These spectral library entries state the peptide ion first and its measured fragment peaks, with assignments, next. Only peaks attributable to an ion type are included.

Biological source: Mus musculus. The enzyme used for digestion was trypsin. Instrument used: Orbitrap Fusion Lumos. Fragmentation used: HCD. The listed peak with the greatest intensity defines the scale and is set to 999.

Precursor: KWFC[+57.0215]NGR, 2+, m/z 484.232
159.091 | 113 (imm(W))
175.119 | 150 (y1)
298.156 | 136 (b2-NH3)
315.180 | 76 (b2)
411.671 | 82 (y6-NH3^2)
506.213 | 208 (y4)
653.283 | 965 (y5)
839.362 | 999 (y6)
Confidence: highly likely

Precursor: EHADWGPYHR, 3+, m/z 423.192
136.076 | 278 (imm(Y))
158.092 | 158 (y1-NH3)
159.092 | 420 (imm(W))
175.119 | 999 (y1)
249.099 | 523 (b2-H2O)
267.108 | 382 (b2)
286.650 | 455 (y4^2)
312.178 | 522 (y2)
315.165 | 221 (y5^2)
320.135 | 248 (b5^2)
399.691 | 163 (y6-NH3^2)
435.162 | 348 (b4-H2O)
475.241 | 822 (y3)
572.294 | 698 (y4)
629.316 | 637 (y5)
678.265 | 173 (b6-H2O)
696.276 | 214 (b6)
Confidence: almost certain

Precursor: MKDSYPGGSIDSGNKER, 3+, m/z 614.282
136.076 | 169 (imm(Y))
175.119 | 96 (y1)
244.129 | 33 (KD internal)
260.142 | 77 (b2)
299.136 | 35 (PGGS internal)
345.679 | 114 (y6^2)
375.168 | 79 (b3)
403.191 | 46 (y7^2)
459.738 | 32 (y8^2)
462.198 | 36 (b4)
527.248 | 83 (PGGSID internal)
531.761 | 52 (y10^2)
560.272 | 74 (y11^2)
570.607 | 159 (y16^3)
597.270 | 36 (a5)
599.794 | 95 (y12-H2O^2)
603.319 | 56 (y5)
607.257 | 38 (b5-H2O)
608.799 | 999 (y12^2)
625.263 | 76 (b5)
690.345 | 312 (y6)
733.855 | 77 (y14^2)
782.363 | 27 (y15-H2O^2)
782.848 | 27 (y15-NH3^2)
791.359 | 315 (y15^2)
805.380 | 328 (y7)
855.408 | 97 (y16^2)
905.382 | 44 (b9-H2O)
918.471 | 68 (y8)
923.394 | 59 (b9)
1005.494 | 42 (y9)
1062.512 | 41 (y10)
1119.538 | 122 (y11)
1216.594 | 208 (y12)
Confidence: highly likely